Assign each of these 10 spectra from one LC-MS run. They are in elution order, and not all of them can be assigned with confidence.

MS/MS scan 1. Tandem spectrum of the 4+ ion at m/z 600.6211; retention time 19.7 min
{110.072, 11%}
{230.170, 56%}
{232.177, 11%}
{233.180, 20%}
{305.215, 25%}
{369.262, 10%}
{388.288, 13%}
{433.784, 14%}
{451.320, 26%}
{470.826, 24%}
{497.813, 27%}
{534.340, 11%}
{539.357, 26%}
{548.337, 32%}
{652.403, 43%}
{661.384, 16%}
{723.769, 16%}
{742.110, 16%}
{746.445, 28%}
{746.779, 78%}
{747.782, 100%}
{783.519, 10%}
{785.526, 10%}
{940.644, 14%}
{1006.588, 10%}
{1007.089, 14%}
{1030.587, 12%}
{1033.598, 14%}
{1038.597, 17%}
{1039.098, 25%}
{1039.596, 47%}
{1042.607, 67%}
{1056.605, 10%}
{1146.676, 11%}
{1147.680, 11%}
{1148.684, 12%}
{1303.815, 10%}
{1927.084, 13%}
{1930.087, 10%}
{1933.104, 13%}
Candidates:
#1 [TMTpro]-K[TMTpro]EQTPEHGK[TMTpro]K[TMTpro] at M+1, 99%
Mods: a TMTpro tag on the N-terminus, a TMTpro tag on K1, a TMTpro tag on K9 and a TMTpro tag on K10
Molecular formula: C82[13C]28H184N20[15N]8O29
Cleavages seen: 7 of 9
From protein: Ribosomal L1 domain-containing protein 1 (RSL1D1, O76021)
Ion assignments:
110.072 imm. H
305.215 whole tag
369.262 b1^2+
433.784 b2^2+
451.320 y1
470.826 y3^2+
497.813 b3^2+
539.357 y4^2+
548.337 b4^2+
652.403 y6^2+
661.384 b6^2+
940.644 y3

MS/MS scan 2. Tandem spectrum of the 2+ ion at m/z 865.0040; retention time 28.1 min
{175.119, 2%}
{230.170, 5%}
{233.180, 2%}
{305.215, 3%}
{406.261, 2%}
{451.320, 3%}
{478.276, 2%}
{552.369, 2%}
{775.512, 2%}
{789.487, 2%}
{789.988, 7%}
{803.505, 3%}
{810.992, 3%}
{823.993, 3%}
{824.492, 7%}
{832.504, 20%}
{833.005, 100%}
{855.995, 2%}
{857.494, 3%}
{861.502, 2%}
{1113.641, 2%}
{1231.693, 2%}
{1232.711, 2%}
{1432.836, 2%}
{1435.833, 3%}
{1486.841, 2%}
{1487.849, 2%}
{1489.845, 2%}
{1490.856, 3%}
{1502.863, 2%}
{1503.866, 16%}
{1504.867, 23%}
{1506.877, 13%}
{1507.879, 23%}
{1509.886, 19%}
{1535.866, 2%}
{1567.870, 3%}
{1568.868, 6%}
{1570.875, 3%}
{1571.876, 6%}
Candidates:
#1 [TMTpro]-TAGLRPM[Oxidation]ETK[TMTpro] at M+1, 70%
Ion assignments:
305.215 whole tag
406.261 b1
451.320 y1
552.369 y2
775.512 a5
803.505 b5
832.504 precursor-CH4SO^2+
833.005 precursor-CH4SO^2+ 13C
855.995 precursor-NH3^2+
861.502 y5-CH4SO

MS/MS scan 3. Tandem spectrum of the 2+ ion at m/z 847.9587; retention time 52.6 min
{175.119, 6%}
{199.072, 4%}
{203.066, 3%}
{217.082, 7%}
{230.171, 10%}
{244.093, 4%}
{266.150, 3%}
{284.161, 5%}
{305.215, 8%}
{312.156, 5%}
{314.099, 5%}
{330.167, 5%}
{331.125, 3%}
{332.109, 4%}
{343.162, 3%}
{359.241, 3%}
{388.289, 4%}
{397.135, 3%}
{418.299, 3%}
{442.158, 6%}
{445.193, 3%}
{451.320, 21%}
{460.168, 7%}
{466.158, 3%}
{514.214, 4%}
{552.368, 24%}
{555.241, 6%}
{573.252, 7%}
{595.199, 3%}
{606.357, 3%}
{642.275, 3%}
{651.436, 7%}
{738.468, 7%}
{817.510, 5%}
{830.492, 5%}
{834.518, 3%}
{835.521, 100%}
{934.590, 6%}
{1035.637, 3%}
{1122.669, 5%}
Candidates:
#1 GADSELSTVPSVTK[TMTpro], 99%
Mods: a TMTpro tag on K14
Molecular formula: C66[13C]7H124N16[15N]2O27
Cleavages seen: 11 of 13
From protein: 28S rRNA (cytosine(4447)-C(5))-methyltransferase (NOP2, P46087)
Ion assignments:
199.072 int(SE-H2O)
203.066 int(DS)
217.082 int(SE)
244.093 b3
266.150 int(VPS-H2O)
284.161 int(VPS)
305.215 whole tag
312.156 int(SEL-H2O)
314.099 int(DSE-H2O)
330.167 int(SEL)
331.125 b4
332.109 int(DSE)
442.158 b5-H2O
445.193 int(DSEL)
451.320 y1
460.168 b5
552.368 y2
555.241 b6-H2O
573.252 b6
642.275 b7-H2O
651.436 y3
738.468 y4
817.510 y5-H2O
835.521 y5
934.590 y6
1035.637 y7
1122.669 y8

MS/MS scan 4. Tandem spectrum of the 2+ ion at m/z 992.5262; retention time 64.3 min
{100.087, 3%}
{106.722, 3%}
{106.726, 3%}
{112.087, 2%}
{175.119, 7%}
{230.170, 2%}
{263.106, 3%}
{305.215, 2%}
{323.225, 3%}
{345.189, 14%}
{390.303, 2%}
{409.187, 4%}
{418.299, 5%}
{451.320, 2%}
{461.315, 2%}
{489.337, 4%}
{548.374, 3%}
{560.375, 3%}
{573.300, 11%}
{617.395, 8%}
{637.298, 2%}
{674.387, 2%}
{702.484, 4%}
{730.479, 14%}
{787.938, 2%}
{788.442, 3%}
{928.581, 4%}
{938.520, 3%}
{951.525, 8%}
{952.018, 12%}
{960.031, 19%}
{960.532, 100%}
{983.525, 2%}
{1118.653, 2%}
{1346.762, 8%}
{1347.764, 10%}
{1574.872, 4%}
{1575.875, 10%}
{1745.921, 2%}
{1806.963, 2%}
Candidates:
#1 [TMTpro]-RTVQSLEIDLDSM[Oxidation]R at M+1, 55%
Ion assignments:
112.087 imm. R-NH3
175.119 y1
305.215 whole tag
345.189 y3-CH4SO
409.187 y3
461.315 b1
573.300 y5-CH4SO
637.298 y5
787.938 b11^2+
788.442 b11^2+ 13C
960.031 precursor-CH4SO^2+
960.532 precursor-CH4SO^2+ 13C
983.525 precursor-NH3^2+
1118.653 b7
1346.762 b9
1347.764 b9 13C
1574.872 b11
1575.875 b11 13C

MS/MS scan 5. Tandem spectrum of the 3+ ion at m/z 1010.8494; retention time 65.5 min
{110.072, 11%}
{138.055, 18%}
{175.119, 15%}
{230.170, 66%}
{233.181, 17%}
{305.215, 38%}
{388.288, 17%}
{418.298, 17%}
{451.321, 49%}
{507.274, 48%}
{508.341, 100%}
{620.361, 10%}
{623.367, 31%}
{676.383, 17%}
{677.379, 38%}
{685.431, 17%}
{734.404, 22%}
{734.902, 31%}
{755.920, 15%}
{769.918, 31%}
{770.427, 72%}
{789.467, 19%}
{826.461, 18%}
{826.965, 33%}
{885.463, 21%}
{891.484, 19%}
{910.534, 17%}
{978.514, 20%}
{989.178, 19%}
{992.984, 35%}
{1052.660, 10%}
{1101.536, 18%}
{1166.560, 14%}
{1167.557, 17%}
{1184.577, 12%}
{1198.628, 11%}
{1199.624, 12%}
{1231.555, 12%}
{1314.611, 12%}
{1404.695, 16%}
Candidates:
#1 [TMTpro]-SDIK[TMTpro]GEDNAIEM[Oxidation]SEDFDGK[TMTpro] at M+2, 99%
Mods: a TMTpro tag on the N-terminus, a TMTpro tag on K4, oxidation on M12 and a TMTpro tag on K19
Molecular formula: C110[13C]21H209N25[15N]6O47S
Cleavages seen: 12 of 18
From protein: Midasin (MDN1, Q9NU22)
Ion assignments:
305.215 whole tag
451.321 y1
507.274 b2
508.341 y2
620.361 b3
623.367 y3
677.379 b7^2+
734.404 b8^2+
734.902 b8^2+ 13C
769.918 b9^2+
826.461 b10^2+
826.965 b10^2+ 13C
885.463 y5
1052.660 b4
1101.536 y7
1184.577 y8-CH4SO
1231.555 y8-NH3

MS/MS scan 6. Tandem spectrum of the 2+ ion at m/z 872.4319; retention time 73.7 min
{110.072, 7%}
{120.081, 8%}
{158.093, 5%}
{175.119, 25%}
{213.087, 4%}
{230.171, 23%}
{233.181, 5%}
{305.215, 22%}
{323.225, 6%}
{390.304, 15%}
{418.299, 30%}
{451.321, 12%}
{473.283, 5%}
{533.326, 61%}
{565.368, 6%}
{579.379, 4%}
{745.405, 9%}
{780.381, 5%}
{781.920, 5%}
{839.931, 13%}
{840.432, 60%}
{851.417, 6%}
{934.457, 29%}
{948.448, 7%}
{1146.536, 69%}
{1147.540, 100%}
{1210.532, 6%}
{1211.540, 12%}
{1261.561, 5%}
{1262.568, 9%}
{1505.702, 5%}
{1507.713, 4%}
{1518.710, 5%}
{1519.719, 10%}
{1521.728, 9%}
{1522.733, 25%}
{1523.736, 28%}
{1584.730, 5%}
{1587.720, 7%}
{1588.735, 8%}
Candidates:
#1 [TMTpro]-LDPDM[Oxidation]AFC[Carbamidomethyl]ANIR at M+1, 99%
Mods: a TMTpro tag on the N-terminus, oxidation on M5 and carbamidomethylation on C8
Molecular formula: C68[13C]7H120N18[15N]2O23S2
Cleavages seen: 7 of 11
From protein: Procollagen-lysine,2-oxoglutarate 5-dioxygenase 1 (PLOD1, Q02809)
Ion assignments:
120.081 imm. F
158.093 y1-NH3
175.119 y1
305.215 whole tag
390.304 a1
418.299 b1
473.283 y4
533.326 b2
745.405 b4
780.381 y6
839.931 precursor-CH4SO^2+
840.432 precursor-CH4SO^2+ 13C
851.417 y7
934.457 y8-CH4SO
1146.536 y10-CH4SO
1147.540 y10-CH4SO 13C
1210.532 y10
1211.540 y10 13C
1261.561 y11-CH4SO
1262.568 y11-CH4SO 13C

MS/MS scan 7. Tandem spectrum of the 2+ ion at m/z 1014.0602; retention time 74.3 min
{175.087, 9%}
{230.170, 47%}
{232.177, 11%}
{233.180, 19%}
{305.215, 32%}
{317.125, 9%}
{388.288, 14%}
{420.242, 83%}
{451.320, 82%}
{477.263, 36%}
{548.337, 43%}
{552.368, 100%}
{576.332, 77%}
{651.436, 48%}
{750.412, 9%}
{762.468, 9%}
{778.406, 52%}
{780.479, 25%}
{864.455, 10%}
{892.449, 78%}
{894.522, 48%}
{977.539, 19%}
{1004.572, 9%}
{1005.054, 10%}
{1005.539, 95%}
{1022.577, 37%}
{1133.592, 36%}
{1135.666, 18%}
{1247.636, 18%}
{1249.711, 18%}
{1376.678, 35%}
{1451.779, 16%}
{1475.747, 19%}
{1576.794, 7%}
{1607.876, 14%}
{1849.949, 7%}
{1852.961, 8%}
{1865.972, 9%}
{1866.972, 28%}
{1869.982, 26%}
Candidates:
#1 [TMTpro]-DGVW[Oxidation]NLQNEVTK[TMTpro], 90%
Mods: a TMTpro tag on the N-terminus, oxidation on W4 and a TMTpro tag on K12
Molecular formula: C77[13C]14H145N19[15N]4O28
Cleavages seen: 11 of 11
From protein: Pre-mRNA-processing-splicing factor 8 (PRPF8, Q6P2Q9)
Ion assignments:
305.215 whole tag
317.125 int(W[Oxidation]N)
420.242 b1
451.320 y1
477.263 b2
548.337 a3
552.368 y2
576.332 b3
651.436 y3
750.412 a4
762.468 y4-H2O
778.406 b4
780.479 y4
864.455 a5
892.449 b5
894.522 y5
977.539 a6
1004.572 y6-H2O
1005.054 precursor-H2O^2+
1005.539 b6
1022.577 y6
1133.592 b7
1135.666 y7
1247.636 b8
1249.711 y8
1376.678 b9
1451.779 y9
1475.747 b10
1576.794 b11
1607.876 y11

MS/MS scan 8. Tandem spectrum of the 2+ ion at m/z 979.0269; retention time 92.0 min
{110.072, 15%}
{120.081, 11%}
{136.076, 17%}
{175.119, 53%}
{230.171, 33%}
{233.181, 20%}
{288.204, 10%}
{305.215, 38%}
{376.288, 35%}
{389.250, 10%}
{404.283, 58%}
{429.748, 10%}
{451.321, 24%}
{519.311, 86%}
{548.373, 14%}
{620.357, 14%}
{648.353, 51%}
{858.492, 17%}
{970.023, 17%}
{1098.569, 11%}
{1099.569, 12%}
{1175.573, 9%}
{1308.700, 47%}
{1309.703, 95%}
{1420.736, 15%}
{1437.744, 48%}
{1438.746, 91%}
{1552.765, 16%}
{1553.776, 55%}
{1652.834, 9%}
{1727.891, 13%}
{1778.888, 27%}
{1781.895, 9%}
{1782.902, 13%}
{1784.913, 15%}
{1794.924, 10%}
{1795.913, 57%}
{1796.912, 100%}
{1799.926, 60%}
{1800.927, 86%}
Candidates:
#1 [TMTpro]-VDEPLSC[Carbamidomethyl]SYVLTIR at M+1, 99%
Mods: a TMTpro tag on the N-terminus and carbamidomethylation on C7
Molecular formula: C80[13C]7H143N19[15N]2O27S
Cleavages seen: 7 of 13
From protein: Protein OS-9 (OS9, Q13438)
Ion assignments:
136.076 imm. Y
175.119 y1
288.204 y2
305.215 whole tag
376.288 a1
389.250 y3
404.283 b1
519.311 b2
620.357 a3
648.353 b3
858.492 b5
970.023 precursor-NH3^2+
1098.569 y9
1099.569 y9 13C
1308.700 y11
1309.703 y11 13C
1437.744 y12
1438.746 y12 13C
1552.765 y13
1553.776 y13 13C

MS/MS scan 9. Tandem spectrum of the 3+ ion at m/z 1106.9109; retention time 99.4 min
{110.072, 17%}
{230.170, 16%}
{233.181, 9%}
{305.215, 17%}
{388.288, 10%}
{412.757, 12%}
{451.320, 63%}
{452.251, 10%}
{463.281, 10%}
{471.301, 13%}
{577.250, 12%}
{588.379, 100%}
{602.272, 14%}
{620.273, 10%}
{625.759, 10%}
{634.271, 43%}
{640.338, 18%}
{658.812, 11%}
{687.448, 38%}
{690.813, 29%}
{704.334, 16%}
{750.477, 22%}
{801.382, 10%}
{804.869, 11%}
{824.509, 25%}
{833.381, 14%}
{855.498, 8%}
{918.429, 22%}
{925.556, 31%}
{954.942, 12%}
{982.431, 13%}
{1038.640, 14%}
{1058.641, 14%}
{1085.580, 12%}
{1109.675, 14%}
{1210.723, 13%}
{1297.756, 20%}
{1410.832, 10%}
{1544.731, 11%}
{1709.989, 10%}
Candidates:
#1 [TMTpro]-M[Oxidation]HDYDGNNLLDGLELSTAITHVHK[TMTpro] at M+1, 99%
Mods: a TMTpro tag on the N-terminus, oxidation on M1 and a TMTpro tag on K24
Molecular formula: C132[13C]14H231N35[15N]4O46S
Cleavages seen: 18 of 23
From protein: Multiple coagulation factor deficiency protein 2 (MCFD2, Q8NI22)
Ion assignments:
110.072 imm. H
305.215 whole tag
412.757 y4^2+
451.320 y1
452.251 b1
463.281 y5^2+
577.250 b7^2+
588.379 y2
625.759 b8-NH3^2+
634.271 b8^2+
640.338 b3-CH4SO
687.448 y3
690.813 b9^2+
704.334 b3
804.869 b11^2+
824.509 y4
833.381 b12^2+
855.498 y13^2+
918.429 b5-CH4SO
925.556 y5
982.431 b5
1038.640 y6
1109.675 y7
1210.723 y8
1297.756 y9
1410.832 y10
1544.731 b11-CH4SO
1709.989 y13

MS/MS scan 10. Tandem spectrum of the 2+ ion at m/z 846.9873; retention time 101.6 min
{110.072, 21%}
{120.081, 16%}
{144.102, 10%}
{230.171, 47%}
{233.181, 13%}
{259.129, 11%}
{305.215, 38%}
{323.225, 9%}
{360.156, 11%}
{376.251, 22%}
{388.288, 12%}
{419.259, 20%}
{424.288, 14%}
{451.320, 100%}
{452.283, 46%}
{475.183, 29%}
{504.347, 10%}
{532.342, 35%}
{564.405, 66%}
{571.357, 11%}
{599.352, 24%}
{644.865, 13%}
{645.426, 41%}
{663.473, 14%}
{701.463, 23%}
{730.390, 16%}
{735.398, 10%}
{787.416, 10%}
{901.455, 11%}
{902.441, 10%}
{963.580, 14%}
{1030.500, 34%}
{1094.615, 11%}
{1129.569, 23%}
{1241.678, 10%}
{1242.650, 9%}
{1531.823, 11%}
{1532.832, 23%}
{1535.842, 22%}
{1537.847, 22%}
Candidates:
#1 [TMTpro]-FFMGNQ[Deamidated]VLK[TMTpro], 60%
#2 [TMTpro]-FFMGN[Deamidated]QVLK[TMTpro], 40%
From protein: X-ray repair cross-complementing protein 5 (XRCC5, P13010)
Ion assignments (top candidate):
120.081 imm. F
305.215 whole tag
424.288 a1
451.320 y1
452.283 b1
564.405 y2
571.357 a2
599.352 b2
663.473 y3
730.390 b3
787.416 b4
901.455 b5
963.580 y6
1030.500 b6
1094.615 y7
1129.569 b7
1241.678 y8
1242.650 b8

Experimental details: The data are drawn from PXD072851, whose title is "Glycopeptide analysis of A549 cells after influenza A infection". The sample: organism: Homo sapiens; influenza A virus; strain: A549; material: cells; fraction: F14. Peptides were generated by digestion with trypsin. MS2 fragmentation method: HCD.